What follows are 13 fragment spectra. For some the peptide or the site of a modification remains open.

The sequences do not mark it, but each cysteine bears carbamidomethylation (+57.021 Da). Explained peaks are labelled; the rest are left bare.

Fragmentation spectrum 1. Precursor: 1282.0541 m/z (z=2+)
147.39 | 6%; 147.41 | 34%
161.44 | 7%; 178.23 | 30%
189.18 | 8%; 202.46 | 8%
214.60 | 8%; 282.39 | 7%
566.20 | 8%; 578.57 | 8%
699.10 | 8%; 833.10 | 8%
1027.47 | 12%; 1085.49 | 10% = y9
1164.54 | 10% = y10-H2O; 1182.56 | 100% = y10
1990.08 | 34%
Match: SSSADYSTYQQYPPAYQQDQVH (confidence 60%)

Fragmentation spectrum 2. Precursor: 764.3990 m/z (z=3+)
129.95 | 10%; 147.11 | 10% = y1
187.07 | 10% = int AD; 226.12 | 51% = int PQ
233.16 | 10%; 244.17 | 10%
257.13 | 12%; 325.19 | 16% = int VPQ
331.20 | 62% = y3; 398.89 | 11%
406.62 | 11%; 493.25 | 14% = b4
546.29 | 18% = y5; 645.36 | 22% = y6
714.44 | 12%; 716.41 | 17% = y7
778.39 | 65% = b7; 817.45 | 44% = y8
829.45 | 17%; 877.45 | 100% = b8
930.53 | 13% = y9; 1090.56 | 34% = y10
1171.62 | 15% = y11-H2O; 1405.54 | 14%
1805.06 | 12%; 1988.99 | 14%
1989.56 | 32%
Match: VQHQVADVPQVCLTAVSQPSK (confidence 99%)
Mods: only the fixed ones; Monoisotopic mass: 2290.1740 Da; Matched intensity: 75%; Cleavages seen: 11 of 20; Source protein: MMS19 nucleotide excision repair protein (LOC113505769, A0A7E5WW46)

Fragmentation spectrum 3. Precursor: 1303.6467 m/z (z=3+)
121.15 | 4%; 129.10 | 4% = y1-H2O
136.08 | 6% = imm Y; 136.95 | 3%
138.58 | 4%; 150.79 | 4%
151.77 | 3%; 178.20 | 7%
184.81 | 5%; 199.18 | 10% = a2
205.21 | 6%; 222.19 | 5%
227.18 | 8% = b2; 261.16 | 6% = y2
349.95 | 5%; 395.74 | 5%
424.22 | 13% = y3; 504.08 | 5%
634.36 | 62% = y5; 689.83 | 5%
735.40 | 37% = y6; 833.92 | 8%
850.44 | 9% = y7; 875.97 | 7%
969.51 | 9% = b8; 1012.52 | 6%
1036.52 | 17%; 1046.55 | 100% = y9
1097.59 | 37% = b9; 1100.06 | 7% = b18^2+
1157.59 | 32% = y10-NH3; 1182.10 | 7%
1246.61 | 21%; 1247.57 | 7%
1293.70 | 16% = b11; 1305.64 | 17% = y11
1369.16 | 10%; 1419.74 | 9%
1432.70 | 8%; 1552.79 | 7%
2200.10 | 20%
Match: LIVDEENRKPVEENLYEQYELMQPVDTPLYNK (confidence 90%)
Mods: none; Monoisotopic mass: 3907.9190 Da; Matched intensity: 67%; Cleavages seen: 12 of 31; Source protein: Ankyrin-1-like isoform X1 (LOC113497879, A0A7E5VYS0)

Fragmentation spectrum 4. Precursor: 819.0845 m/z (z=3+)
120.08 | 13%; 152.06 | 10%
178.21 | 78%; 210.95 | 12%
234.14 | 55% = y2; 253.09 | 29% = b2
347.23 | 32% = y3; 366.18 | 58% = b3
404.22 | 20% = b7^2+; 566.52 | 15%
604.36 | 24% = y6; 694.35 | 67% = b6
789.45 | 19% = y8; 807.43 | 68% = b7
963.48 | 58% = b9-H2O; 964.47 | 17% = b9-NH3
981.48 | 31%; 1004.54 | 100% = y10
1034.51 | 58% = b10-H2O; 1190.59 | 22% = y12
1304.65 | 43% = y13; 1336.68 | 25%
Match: DHLLTNLSSAVNDASQNASGLLSK (confidence 90%)
Mods: none; Monoisotopic mass: 2454.2350 Da; Matched intensity: 78%; Cleavages seen: 11 of 23; Source protein: Perilipin-4-like isoform X1 (LOC113502218, A0A7E5WFK9)

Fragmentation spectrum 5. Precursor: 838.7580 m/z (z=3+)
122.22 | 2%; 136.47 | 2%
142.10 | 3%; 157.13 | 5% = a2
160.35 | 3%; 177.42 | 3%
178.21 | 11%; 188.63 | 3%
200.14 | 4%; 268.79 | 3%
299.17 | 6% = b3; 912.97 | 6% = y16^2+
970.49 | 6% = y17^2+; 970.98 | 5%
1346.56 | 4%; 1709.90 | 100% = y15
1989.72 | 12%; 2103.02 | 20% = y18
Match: ALNLYDDPNTAPRPPLSDIEFR (confidence 60%)

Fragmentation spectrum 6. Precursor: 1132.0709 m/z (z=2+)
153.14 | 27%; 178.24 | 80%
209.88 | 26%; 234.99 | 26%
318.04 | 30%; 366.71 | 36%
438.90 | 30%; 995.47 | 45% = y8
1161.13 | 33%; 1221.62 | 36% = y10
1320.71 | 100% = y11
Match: VNTQEEEIVLIDDNEYIVK (confidence 60%)

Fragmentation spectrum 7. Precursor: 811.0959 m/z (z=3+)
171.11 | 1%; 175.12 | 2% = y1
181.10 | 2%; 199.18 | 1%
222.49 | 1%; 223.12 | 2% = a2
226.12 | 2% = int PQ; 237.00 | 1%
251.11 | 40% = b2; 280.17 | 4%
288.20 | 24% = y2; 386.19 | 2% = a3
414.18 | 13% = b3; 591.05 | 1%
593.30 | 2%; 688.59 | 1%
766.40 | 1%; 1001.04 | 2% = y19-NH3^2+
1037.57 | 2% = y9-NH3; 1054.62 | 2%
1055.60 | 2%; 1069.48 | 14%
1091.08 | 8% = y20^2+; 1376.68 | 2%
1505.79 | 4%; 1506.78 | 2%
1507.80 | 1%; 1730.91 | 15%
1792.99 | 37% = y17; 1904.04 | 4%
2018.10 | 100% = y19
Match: (+42.01)-AHYPQPGSLEAALPLTSRPDLR (confidence 90%)
Mods: acetylation on the N-terminus; Monoisotopic mass: 2430.2656 Da; Matched intensity: 79%; Cleavages seen: 5 of 21; Source protein: CLIP-associating protein isoform X1 (LOC113500354, A0A7E5W8E6)

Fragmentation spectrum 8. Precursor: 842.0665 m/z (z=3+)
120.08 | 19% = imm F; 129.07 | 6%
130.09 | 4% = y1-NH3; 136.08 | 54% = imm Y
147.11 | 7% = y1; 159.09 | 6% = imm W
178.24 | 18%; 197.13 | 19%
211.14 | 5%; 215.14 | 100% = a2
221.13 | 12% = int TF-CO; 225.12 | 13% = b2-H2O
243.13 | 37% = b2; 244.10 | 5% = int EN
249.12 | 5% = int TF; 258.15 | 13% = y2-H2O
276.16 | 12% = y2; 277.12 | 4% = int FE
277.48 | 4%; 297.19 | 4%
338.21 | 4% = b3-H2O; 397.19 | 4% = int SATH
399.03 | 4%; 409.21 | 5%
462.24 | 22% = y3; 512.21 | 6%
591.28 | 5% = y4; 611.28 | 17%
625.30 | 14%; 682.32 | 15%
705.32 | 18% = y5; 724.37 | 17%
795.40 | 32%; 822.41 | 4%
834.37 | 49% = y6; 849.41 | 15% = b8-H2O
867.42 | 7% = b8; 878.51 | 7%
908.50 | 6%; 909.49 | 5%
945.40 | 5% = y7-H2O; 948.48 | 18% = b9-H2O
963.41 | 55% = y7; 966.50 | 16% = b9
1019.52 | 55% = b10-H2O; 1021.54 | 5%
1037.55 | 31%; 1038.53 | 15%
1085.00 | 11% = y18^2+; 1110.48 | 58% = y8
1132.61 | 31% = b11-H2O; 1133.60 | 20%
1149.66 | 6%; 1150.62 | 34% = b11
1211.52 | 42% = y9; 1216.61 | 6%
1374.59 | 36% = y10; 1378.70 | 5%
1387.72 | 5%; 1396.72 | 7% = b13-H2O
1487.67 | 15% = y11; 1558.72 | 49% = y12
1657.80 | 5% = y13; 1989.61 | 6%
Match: EIIDSATHVALYTFEENEWEK (confidence 99%)
Mods: none; Monoisotopic mass: 2523.1805 Da; Matched intensity: 75%; Cleavages seen: 15 of 20

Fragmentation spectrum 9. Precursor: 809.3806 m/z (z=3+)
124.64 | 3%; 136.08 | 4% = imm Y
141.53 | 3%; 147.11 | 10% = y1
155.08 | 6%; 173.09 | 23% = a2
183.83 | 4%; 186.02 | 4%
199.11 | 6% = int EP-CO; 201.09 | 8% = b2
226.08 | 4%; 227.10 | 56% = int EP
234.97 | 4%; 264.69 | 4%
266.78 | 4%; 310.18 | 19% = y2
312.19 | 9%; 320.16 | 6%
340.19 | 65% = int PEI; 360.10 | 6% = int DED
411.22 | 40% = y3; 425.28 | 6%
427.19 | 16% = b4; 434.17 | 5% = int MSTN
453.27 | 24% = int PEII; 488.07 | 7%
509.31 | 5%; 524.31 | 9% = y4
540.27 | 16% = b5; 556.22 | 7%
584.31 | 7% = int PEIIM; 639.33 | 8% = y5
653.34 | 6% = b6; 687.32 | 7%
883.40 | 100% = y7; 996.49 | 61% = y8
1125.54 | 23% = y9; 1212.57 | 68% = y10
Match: AEPEIIMSTNQSEIDEDITYK (confidence 99%)
Mods: none; Monoisotopic mass: 2425.1207 Da; Matched intensity: 87%; Cleavages seen: 13 of 20; Source protein: Uncharacterized protein LOC113503390 (LOC113503390, A0A7E5WL96)

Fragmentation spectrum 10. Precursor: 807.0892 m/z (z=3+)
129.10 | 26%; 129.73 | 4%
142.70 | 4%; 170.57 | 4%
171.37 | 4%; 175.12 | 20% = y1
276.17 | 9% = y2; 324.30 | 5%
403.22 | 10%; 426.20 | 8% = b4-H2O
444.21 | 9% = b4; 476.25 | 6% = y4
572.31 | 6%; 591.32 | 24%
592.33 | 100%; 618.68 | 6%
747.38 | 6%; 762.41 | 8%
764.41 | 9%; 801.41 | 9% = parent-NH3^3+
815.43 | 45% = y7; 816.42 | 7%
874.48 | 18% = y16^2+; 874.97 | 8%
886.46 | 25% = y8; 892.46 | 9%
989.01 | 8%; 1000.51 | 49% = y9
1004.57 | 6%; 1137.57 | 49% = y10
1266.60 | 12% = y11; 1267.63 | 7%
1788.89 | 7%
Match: EGKEEVAAILLEHNAPIEAETR (confidence 90%)
Mods: none; Monoisotopic mass: 2418.2391 Da; Matched intensity: 49%; Cleavages seen: 10 of 21; Source protein: Ankyrin-1-like isoform X1 (LOC113497879, A0A7E5VYS0)

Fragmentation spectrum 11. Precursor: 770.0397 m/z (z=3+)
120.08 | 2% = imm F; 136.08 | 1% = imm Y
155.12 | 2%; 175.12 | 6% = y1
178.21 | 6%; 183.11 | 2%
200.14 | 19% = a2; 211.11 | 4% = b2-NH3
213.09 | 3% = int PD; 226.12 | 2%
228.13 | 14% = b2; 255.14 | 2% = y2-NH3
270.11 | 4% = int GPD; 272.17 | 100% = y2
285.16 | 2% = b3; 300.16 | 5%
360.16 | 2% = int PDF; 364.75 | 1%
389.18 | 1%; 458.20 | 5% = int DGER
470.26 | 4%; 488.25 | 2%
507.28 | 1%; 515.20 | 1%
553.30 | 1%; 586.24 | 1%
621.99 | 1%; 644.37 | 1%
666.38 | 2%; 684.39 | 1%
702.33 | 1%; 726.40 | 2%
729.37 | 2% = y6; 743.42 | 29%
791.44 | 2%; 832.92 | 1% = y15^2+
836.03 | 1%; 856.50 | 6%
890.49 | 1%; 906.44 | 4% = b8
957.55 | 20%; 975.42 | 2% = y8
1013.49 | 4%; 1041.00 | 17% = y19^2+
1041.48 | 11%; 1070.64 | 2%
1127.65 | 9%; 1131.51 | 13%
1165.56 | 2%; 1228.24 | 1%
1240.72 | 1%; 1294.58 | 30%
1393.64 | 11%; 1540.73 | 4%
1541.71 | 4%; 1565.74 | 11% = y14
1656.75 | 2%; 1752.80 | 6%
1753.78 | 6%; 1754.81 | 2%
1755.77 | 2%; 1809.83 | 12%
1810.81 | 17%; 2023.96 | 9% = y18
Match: NLGPDFVYGVISAMDGERDPR (confidence 90%)
Mods: none; Monoisotopic mass: 2307.0954 Da; Matched intensity: 47%; Cleavages seen: 9 of 20; Source protein: MMS19 nucleotide excision repair protein (LOC113505769, A0A7E5WW46)

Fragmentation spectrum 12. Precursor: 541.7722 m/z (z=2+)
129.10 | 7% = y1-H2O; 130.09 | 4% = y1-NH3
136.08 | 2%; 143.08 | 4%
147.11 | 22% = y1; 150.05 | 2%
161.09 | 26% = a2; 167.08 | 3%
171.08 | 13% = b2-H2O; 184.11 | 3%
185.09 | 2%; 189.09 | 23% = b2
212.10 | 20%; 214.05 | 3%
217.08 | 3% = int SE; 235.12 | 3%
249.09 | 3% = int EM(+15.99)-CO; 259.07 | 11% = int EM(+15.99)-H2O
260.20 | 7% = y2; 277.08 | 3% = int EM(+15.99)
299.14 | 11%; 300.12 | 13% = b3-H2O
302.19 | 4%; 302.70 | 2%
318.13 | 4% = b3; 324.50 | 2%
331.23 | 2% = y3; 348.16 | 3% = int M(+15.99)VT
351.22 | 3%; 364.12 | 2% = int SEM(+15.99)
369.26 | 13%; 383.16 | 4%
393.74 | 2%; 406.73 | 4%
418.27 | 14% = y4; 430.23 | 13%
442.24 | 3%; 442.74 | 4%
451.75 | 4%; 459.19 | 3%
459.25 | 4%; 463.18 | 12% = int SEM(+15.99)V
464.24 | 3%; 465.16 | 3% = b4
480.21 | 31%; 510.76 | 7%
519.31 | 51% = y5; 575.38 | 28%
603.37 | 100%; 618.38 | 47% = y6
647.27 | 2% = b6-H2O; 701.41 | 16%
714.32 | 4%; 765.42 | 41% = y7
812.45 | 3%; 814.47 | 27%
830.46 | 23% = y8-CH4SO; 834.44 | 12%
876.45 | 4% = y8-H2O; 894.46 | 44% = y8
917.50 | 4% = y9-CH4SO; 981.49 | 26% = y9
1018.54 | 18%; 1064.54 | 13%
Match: TSEM(+15.99)VTSAIK (confidence 99%)
Mods: oxidation on M4; Monoisotopic mass: 1081.5325 Da; Matched intensity: 53%; Cleavages seen: 9 of 9; Source protein: Histone H1C-like (LOC113507344, A0A7E5X0Q8)

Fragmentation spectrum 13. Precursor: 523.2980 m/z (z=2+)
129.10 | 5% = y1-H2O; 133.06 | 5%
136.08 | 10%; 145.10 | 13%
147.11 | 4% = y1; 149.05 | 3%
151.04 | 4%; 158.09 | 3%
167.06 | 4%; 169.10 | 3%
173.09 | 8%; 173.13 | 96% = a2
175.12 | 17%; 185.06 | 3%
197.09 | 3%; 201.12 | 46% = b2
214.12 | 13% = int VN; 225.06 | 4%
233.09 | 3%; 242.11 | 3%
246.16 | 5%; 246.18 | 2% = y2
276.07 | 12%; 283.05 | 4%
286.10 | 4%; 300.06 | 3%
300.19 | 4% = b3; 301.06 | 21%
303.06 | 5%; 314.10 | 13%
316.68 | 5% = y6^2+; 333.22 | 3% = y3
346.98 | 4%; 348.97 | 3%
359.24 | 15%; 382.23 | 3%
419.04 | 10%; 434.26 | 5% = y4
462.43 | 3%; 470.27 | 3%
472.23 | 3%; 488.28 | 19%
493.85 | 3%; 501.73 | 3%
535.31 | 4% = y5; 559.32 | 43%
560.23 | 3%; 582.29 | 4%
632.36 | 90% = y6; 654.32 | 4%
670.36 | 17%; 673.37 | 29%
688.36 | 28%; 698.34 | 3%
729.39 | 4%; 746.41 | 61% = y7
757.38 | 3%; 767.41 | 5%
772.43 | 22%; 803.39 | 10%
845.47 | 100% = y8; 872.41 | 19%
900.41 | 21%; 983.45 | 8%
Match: SIVNPTTSVK (confidence 99%)
Mods: none; Monoisotopic mass: 1044.5815 Da; Matched intensity: 50%; Cleavages seen: 8 of 9; Source protein: Uncharacterized protein LOC113493835 (LOC113493835, A0A7E5VHI4)

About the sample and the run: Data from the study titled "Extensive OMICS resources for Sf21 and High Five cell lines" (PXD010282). Organisms in this study: Spodoptera frugiperda and Trichoplusia ni. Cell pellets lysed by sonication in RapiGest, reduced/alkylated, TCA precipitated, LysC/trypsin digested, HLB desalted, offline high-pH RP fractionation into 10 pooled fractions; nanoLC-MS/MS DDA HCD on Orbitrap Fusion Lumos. Digestion: trypsin. The peak lists were processed by MaxQuant, which moves fragments of known charge to their 1+ m/z.